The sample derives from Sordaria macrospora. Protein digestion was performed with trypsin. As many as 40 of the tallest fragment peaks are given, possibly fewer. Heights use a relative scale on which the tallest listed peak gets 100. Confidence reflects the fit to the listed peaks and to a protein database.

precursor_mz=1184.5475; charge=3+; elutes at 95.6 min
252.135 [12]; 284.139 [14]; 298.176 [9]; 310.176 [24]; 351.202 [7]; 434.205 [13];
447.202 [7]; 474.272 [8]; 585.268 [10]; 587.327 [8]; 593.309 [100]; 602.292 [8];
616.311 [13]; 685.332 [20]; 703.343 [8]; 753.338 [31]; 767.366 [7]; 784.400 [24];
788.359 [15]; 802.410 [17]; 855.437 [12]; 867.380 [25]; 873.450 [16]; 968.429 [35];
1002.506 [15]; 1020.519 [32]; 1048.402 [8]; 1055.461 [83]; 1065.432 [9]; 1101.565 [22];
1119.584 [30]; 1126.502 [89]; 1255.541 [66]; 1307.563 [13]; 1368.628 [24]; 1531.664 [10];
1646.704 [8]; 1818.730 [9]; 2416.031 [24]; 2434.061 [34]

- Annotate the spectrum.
  310.176,y2 +YK
593.309,y4 +PW
753.338,y5 +C[Carbamidomethyl]
867.380,y6 +N
968.429,y7 +T
1055.461,y8 +S
1126.502,y9 +A
1255.541,y10 +E
1368.628,y11 +L
1531.664,y12 +M[Dioxidation]
434.205,b4
602.292,b6 +PA
703.343,b7 +T
802.410,b8 +V
873.450,b9 +A
1020.519,b10 +F
1119.584,b11 +V
2416.031,y21-NH3
585.268,b6-NH3
685.332,b7-H2O
784.400,b8-H2O
855.437,b9-H2O
1002.506,b10-H2O
1101.565,b11-H2O
284.139,int PW
298.176,int PIS
447.202,int PWY
616.311,int PISGFN

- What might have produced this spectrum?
  VGYNPATVAFVPISGFNGDNM[Dioxidation]LEASTNC[Carbamidomethyl]PWYK
Confidence in the match: strong, 85%

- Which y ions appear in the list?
  y2, y4, y5, y6, y7, y8, y9, y10, y11 and y12.